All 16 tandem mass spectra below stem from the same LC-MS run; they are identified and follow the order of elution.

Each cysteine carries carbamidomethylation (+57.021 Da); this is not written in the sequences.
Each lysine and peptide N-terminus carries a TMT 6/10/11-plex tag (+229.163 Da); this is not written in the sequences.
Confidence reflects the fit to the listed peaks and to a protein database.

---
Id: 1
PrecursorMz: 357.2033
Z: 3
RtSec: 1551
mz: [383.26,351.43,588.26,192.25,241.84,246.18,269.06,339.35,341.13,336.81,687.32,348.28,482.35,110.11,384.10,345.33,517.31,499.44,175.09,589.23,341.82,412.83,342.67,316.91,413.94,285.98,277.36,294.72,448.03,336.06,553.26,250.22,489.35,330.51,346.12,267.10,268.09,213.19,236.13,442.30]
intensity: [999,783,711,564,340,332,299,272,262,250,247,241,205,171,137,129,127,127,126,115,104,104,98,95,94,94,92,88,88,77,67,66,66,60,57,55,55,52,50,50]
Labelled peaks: 175.09 [y1 +R] | 246.18 [y2 +A] | 383.26 [y3 +H] | 192.25 [y3++] | 482.35 [y4 +V] | 241.84 [y4++] | 553.26 [y5 +A] | 277.36 [y5++] | 517.31 [b3 +EGT] | 588.26 [b4 +A] | 294.72 [b4++] | 687.32 [b5 +V] | 412.83 [b6++ +H] | 489.35 [a3] | 351.43 [precursor-H2O+++] | 110.11 [imm. H] | 384.10 [y3 isotope] | 589.23 [b4 isotope]
Call: EGTAVHAR (99%)

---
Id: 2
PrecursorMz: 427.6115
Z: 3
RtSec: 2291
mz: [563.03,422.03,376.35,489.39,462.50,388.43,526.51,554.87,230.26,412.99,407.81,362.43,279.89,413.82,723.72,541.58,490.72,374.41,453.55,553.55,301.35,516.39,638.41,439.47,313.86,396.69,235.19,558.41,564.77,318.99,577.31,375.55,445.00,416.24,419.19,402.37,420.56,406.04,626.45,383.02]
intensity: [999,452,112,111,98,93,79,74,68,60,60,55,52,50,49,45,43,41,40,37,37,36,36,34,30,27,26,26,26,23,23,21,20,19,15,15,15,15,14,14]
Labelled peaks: 376.35 [y1 +K] | 489.39 [y2 +L] | 723.72 [y4 +PH] | 362.43 [y4++] | 301.35 [b1 +A] | 558.41 [b3 +TR] | 453.55 [b6++ +PHL] | 374.41 [a2] | 422.03 [precursor-H2O+++]
Call: ATRPHLK (99%)

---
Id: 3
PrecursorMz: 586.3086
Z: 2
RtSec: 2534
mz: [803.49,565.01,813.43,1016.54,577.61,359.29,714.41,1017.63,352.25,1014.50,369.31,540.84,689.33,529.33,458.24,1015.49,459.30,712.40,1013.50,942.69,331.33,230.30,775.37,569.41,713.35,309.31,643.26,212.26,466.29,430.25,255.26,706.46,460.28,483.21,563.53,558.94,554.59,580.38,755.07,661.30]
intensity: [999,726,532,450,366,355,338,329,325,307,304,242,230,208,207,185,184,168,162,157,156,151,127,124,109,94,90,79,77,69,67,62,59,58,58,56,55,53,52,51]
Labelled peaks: 369.31 [y3 +PPR] | 483.21 [y4 +N] | 643.26 [y5 +C] | 714.41 [y6 +A] | 813.43 [y7 +V] | 359.29 [b1 +E] | 458.24 [b2 +V] | 529.33 [b3 +A] | 689.33 [b4 +C] | 803.49 [b5 +N] | 255.26 [y2-NH3] | 352.25 [y3-NH3] | 466.29 [y4-NH3] | 331.33 [a1] | 430.25 [a2] | 661.30 [a4] | 577.61 [precursor-H2O++]
Call: EVACNPPR (99%)

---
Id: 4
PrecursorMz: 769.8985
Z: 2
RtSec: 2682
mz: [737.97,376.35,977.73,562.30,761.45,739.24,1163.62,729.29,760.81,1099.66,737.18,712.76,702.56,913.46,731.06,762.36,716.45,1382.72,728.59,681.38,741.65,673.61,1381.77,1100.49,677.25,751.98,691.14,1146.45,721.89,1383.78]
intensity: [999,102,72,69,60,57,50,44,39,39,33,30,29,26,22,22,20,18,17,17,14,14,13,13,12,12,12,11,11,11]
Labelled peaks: 376.35 [y1 +K] | 1163.62 [b10]
Call: ANM[Oxidation]GAATDADK (99%)

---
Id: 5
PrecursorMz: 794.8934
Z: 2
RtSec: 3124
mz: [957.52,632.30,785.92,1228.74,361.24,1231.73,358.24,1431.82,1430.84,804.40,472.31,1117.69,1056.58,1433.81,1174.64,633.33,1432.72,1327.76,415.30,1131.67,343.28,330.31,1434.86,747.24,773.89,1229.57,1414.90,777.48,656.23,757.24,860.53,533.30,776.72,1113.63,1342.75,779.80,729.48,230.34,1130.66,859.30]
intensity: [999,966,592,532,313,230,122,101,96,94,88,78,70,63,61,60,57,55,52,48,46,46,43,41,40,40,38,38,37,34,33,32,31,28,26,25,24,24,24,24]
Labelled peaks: 361.24 [y3 +VSR] | 533.30 [y5 +GD] | 632.30 [y6 +V] | 747.24 [y7 +D] | 804.40 [y8 +G] | 1117.69 [y11 +PSE] | 1174.64 [y12 +G] | 1231.73 [y13 +G] | 358.24 [b1 +Q] | 415.30 [b2 +G] | 472.31 [b3 +G] | 656.23 [b5 +PS] | 957.52 [b8 +EGD] | 1056.58 [b9 +V] | 1113.63 [b10 +G] | 1228.74 [b11 +D] | 1327.76 [b12 +V] | 1414.90 [b13 +S] | 343.28 [y3-H2O] | 729.48 [y7-H2O] | 330.31 [a1] | 785.92 [precursor-H2O++] | 633.33 [y6 isotope] | 1229.57 [b11 isotope]
Call: QGGPSEGDVGDVSR (99%)

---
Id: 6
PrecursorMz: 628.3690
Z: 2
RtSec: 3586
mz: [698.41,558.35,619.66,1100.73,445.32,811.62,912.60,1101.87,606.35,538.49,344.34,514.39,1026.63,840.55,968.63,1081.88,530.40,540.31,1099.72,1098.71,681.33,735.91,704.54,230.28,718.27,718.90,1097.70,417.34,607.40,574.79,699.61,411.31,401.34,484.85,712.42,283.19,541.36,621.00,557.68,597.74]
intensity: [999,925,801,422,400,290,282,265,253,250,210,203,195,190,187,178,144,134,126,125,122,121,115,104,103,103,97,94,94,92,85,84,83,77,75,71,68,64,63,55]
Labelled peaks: 698.41 [y6] | 811.62 [y7 +L] | 912.60 [y8 +T] | 344.34 [b1 +N] | 445.32 [b2 +T] | 558.35 [b3 +L] | 712.42 [b5 +PG] | 840.55 [b6 +Q] | 968.63 [b7 +Q] | 1081.88 [b8 +L] | 540.31 [b3-H2O] | 417.34 [a2] | 530.40 [a3] | 619.66 [precursor-H2O++]
Call: NTLPGQQLR (99%)

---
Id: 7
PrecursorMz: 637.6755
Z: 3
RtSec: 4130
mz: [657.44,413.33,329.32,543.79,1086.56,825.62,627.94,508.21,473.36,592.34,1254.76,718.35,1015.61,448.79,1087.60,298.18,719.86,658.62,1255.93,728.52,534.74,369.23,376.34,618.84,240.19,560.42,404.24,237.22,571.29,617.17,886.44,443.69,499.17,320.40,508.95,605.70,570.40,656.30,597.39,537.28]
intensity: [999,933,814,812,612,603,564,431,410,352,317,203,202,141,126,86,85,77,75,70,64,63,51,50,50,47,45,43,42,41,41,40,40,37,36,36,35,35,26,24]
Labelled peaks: 376.34 [y1 +K] | 473.36 [y2 +P] | 237.22 [y2++] | 560.42 [y3 +S] | 657.44 [y4 +P] | 329.32 [y4++] | 728.52 [y5 +A] | 825.62 [y6 +P] | 413.33 [y6++] | 448.79 [y7++ +A] | 597.39 [y10++ +PAE] | 718.35 [b4] | 886.44 [b6 +PA] | 1015.61 [b7 +E] | 508.21 [b7++] | 1086.56 [b8 +A] | 543.79 [b8++] | 592.34 [b9++ +P] | 1254.76 [b10 +A] | 627.94 [b10++] | 719.86 [b12++ +PS] | 534.74 [b8-H2O++] | 618.84 [b10-H2O++] | 658.62 [y4 isotope] | 1087.60 [b8 isotope] | 1255.93 [b10 isotope]
Call: EEETPAEAPAPSPK (99%)

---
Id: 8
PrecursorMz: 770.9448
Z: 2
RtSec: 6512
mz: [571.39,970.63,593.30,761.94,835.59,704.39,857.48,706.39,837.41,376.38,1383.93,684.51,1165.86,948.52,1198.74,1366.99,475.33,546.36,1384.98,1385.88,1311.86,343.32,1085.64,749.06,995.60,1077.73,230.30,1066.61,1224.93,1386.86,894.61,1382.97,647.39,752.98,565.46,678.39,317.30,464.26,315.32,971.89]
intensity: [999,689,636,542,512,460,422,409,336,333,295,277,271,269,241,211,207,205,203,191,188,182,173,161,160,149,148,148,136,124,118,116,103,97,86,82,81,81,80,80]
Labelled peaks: 857.48 [y8] | 970.63 [y9 +I] | 1085.64 [y10 +D] | 1198.74 [y11 +L] | 343.32 [b1 +I] | 571.39 [b3 +LD] | 684.51 [b4 +I] | 1366.99 [b11] | 315.32 [a1] | 761.94 [precursor-H2O++]
Call: ILDIPAQTAVDR (90%)

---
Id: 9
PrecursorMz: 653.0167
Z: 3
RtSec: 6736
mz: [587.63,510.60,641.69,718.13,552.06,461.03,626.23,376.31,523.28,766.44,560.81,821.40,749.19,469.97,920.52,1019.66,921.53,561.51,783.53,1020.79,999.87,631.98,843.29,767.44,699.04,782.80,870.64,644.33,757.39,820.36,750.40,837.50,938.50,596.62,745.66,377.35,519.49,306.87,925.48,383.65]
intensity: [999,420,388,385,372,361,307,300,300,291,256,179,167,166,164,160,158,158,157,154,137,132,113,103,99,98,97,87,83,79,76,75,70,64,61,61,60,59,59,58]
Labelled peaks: 376.31 [y1 +K] | 523.28 [y2 +M[Oxidation]] | 766.44 [y4 +NE] | 383.65 [y4++] | 837.50 [y5 +A] | 938.50 [y6 +T] | 469.97 [y6++] | 519.49 [y7++ +V] | 821.40 [b5] | 920.52 [b6 +V] | 461.03 [b6++] | 1019.66 [b7 +V] | 510.60 [b7++] | 560.81 [b8++ +T] | 596.62 [b9++ +A] | 718.13 [b11++ +NE] | 820.36 [y5-NH3] | 552.06 [b8-H2O++] | 587.63 [b9-H2O++] | 644.33 [b10-H2O++] | 377.35 [y1 isotope] | 767.44 [y4 isotope]
Call: DTIDFVVTANEM[Oxidation]K (99%)

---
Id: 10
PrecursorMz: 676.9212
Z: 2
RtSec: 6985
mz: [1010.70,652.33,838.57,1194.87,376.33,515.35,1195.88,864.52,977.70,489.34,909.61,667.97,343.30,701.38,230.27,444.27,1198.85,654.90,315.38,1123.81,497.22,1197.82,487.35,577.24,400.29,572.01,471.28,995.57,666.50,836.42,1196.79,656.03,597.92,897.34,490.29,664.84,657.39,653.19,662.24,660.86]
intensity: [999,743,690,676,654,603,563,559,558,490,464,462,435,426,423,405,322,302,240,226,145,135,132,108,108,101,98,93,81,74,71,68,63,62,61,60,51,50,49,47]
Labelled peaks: 376.33 [y1 +K] | 489.34 [y2 +I] | 652.33 [y3 +Y] | 838.57 [y4 +W] | 909.61 [y5 +A] | 1010.70 [y6 +T] | 343.30 [b1 +L] | 444.27 [b2 +T] | 515.35 [b3 +A] | 701.38 [b4 +W] | 864.52 [b5 +Y] | 977.70 [b6 +I] | 471.28 [y2-H2O] | 315.38 [a1] | 487.35 [a3] | 497.22 [b3-H2O or y6-H2O++] | 667.97 [precursor-H2O++] | 490.29 [y2 isotope] | 653.19 [y3 isotope]
Call: LTAWYIK (99%)

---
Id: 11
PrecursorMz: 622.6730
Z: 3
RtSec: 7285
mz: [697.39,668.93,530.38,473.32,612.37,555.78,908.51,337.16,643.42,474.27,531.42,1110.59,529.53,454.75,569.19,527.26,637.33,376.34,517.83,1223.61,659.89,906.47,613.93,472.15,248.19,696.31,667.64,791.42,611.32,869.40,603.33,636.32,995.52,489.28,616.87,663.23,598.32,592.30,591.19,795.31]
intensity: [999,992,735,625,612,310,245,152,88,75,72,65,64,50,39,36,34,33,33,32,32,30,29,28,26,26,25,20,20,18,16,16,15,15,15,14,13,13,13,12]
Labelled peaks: 376.34 [y1 +K] | 473.32 [y2 +P] | 530.38 [y3 +G] | 643.42 [y4 +L] | 592.30 [b3 +CMA] | 791.42 [b6 +AGA] | 906.47 [b7 +D] | 527.26 [b8++ +F] | 1110.59 [b9 +G] | 555.78 [b9++] | 1223.61 [b10 +L] | 612.37 [b10++] | 668.93 [b11++ +L] | 697.39 [b12++ +G] | 529.53 [y8-H2O++] | 659.89 [b11-H2O++] | 474.27 [y2 isotope] | 531.42 [y3 isotope]
Call: CMAAGADFGLLGPK (99%)

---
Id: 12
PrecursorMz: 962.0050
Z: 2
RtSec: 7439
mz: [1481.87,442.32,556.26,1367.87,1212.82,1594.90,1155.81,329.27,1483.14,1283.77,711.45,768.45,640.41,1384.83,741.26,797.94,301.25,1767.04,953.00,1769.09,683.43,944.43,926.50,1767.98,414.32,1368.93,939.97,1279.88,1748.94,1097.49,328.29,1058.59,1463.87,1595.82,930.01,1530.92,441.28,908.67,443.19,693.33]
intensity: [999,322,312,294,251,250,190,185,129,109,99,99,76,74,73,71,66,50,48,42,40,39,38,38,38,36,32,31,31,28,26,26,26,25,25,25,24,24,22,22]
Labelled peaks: 556.26 [y4] | 944.43 [y7 +CLD] | 1058.59 [y9 +GG] | 1155.81 [y10 +P] | 1212.82 [y11 +G] | 1283.77 [y12 +A] | 1384.83 [y13 +T] | 1481.87 [y14 +P] | 1594.90 [y15 +L] | 797.94 [y15++] | 329.27 [b1 +V] | 442.32 [b2 +L] | 640.41 [b4 +PT] | 711.45 [b5 +A] | 768.45 [b6 +G] | 1367.87 [b12] | 1530.92 [b13 +Y] | 1748.94 [b15 +FA] | 926.50 [y7-H2O] | 1463.87 [y14-H2O] | 301.25 [a1] | 414.32 [a2] | 683.43 [a5] | 953.00 [precursor-H2O++] | 443.19 [b2 isotope] | 1368.93 [b12 isotope] | 1595.82 [y15 isotope]
Call: VLPTAGPGGCLDYFAR (99%)

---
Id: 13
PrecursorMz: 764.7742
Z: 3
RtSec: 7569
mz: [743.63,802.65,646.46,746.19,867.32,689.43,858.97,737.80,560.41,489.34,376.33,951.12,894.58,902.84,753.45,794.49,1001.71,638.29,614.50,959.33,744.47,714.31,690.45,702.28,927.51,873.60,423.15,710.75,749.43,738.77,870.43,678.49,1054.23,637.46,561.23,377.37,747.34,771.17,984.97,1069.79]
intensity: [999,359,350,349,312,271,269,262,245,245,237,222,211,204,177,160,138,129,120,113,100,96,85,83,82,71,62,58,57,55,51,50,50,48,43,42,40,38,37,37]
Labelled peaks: 376.33 [y1 +K] | 489.34 [y2 +I] | 560.41 [y3 +A] | 689.43 [y4 +E] | 873.60 [y6 +AL] | 1001.71 [y7 +Q] | 646.46 [b7++] | 746.19 [b9++ +QA] | 867.32 [b11++ +LE] | 902.84 [b12++ +A] | 959.33 [b13++ +I] | 637.46 [b7-H2O++] | 802.65 [y5 or b10++] | 377.37 [y1 isotope] | 561.23 [y3 isotope] | 690.45 [y4 isotope]
Call: EKEAM[Oxidation]LDQALEAIK (99%)

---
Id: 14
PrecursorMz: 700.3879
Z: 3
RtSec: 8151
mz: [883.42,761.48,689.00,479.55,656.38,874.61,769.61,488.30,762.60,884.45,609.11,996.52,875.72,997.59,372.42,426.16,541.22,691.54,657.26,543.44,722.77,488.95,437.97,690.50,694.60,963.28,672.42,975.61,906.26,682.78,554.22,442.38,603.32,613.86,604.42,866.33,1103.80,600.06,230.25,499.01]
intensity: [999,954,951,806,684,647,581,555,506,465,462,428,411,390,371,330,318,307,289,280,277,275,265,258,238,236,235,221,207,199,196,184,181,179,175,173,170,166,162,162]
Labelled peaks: 426.16 [y3 +HNR] | 541.22 [y4 +D] | 656.38 [y5 +D] | 883.42 [y7 +NL] | 442.38 [y7++] | 996.52 [y8 +L] | 499.01 [y8++] | 603.32 [b3 +IFI] | 690.50 [b4 +S] | 761.48 [b5 +A] | 874.61 [b6 +L] | 437.97 [b6++] | 975.61 [b7 +T] | 1103.80 [b8 +Q] | 609.11 [b9++ +L] | 722.77 [b11++ +NL] | 906.26 [b14++ +DDH] | 963.28 [b15++ +N] | 866.33 [y7-NH3] | 672.42 [b4-H2O] | 543.44 [b8-H2O++] | 600.06 [b9-H2O++] | 694.60 [precursor-H2O+++] | 657.26 [y5 isotope] | 762.60 [b5 isotope] | 875.72 [b6 isotope] | 884.45 [y7 isotope]
Call: IFISALTQLNLDDHNR (99%)

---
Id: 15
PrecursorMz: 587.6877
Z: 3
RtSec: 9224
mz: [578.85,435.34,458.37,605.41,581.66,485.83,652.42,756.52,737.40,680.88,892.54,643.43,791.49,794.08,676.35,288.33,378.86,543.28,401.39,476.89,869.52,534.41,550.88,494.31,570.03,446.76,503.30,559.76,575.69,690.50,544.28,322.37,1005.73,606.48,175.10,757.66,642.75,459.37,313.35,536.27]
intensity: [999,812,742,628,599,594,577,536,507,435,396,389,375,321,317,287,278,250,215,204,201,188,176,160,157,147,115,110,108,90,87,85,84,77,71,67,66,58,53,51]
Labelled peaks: 175.10 [y1 +R] | 288.33 [y2 +I] | 401.39 [y3 +I] | 458.37 [y4 +G] | 605.41 [y5 +F] | 676.35 [y6 +A] | 791.49 [y7 +D] | 892.54 [y8 +T] | 446.76 [y8++] | 1005.73 [y9 +L] | 503.30 [y9++] | 559.76 [y10++ +L] | 643.43 [b4] | 322.37 [b4++] | 756.52 [b5 +L] | 378.86 [b5++] | 869.52 [b6 +L] | 485.83 [b7++ +T] | 543.28 [b8++ +D] | 578.85 [b9++ +A] | 652.42 [b10++ +F] | 680.88 [b11++ +G] | 737.40 [b12++ +I] | 794.08 [b13++ +I] | 494.31 [y9-H2O++] | 550.88 [y10-H2O++] | 476.89 [b7-H2O++] | 534.41 [b8-H2O++] | 570.03 [b9-H2O++] | 581.66 [precursor-H2O+++] | 459.37 [y4 isotope] | 606.48 [y5 isotope] | 757.66 [b5 isotope]
Call: VQSVLLTDAFGIIR (99%)

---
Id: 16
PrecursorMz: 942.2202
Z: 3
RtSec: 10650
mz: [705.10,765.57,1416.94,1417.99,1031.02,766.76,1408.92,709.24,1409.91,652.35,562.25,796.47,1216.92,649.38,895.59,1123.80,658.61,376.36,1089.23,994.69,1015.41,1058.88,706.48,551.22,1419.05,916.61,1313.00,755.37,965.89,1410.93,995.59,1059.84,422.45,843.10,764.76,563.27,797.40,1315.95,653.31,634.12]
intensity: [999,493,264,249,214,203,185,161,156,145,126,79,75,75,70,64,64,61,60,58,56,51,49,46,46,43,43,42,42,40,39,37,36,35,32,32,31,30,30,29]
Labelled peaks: 376.36 [y1 +K] | 562.25 [y2 +W] | 796.47 [y4 +FS] | 895.59 [y5 +V] | 994.69 [y6 +V] | 1408.92 [y10] | 705.10 [y10++] | 1031.02 [y16++] | 652.35 [b4] | 765.57 [b5 +L] | 1058.88 [b8 +PPV] | 1315.95 [b10 +QE] | 658.61 [b10++] | 1416.94 [b11 +T] | 709.24 [b11++] | 422.45 [b2-H2O] | 563.27 [y2 isotope] | 653.31 [b4 isotope] | 766.76 [b5 isotope] | 797.40 [y4 isotope] | 995.59 [y6 isotope] | 1059.84 [b8 isotope] | 1409.91 [y10 isotope] | 1417.99 [b11 isotope]
Call: LPVILPPVQETPPGYVVFSWK (99%)

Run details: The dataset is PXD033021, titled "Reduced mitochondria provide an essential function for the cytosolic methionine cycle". Organism(s): Paratrimastix pyriformis. The sample: material: cells; tmt channels: differential centrifugation subcellular fractions (LOPIT). The proteins underwent trypsin digestion. Acquired on Orbitrap Fusion with CID. Low-resolution MS/MS; allow 0.5 m/z on fragment masses.